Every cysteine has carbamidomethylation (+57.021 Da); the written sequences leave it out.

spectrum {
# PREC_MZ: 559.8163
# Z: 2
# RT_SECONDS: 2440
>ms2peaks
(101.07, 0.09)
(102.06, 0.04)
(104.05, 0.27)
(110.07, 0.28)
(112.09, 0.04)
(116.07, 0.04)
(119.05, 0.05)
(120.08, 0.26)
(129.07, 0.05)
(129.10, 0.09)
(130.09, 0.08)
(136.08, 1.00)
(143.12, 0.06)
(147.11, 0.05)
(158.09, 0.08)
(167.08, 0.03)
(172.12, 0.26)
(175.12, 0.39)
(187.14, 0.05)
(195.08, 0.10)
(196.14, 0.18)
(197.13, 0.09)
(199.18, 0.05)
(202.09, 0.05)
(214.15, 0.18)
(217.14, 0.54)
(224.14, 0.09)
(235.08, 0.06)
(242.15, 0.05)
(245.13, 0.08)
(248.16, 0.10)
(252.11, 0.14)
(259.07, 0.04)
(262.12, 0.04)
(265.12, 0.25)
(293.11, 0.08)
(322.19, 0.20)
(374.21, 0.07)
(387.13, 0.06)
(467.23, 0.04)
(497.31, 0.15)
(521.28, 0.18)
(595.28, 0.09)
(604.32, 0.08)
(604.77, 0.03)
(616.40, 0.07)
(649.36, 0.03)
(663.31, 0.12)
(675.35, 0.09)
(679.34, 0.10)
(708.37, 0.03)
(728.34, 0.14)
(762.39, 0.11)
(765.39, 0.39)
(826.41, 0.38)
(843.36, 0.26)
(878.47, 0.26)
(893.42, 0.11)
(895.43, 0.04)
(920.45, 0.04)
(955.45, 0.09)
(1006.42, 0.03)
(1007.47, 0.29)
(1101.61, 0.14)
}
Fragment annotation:
104.05 → immonium M
248.16 → y2
101.07 → a1
129.10 → y1-H2O
130.09 → y1-NH3
616.40 → y6
387.13 → b3-NH3
147.11 → y1
259.07 → b2-NH3
Ranking:
  QM(+15.99)QVLAALTK - 90%
Mods: oxidation on M2; Formula: C48H87N13O15S; Monoisotopic mass: 1117.6165 Da; Explained intensity: 9%; Bond coverage: 3 of 9; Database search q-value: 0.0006; Residues the ladder does not order: Q1-V4, L5-L8

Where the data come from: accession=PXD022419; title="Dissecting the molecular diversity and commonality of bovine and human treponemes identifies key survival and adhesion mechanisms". Peptides were generated by digestion with trypsin. Mass spectrometer: Q Exactive.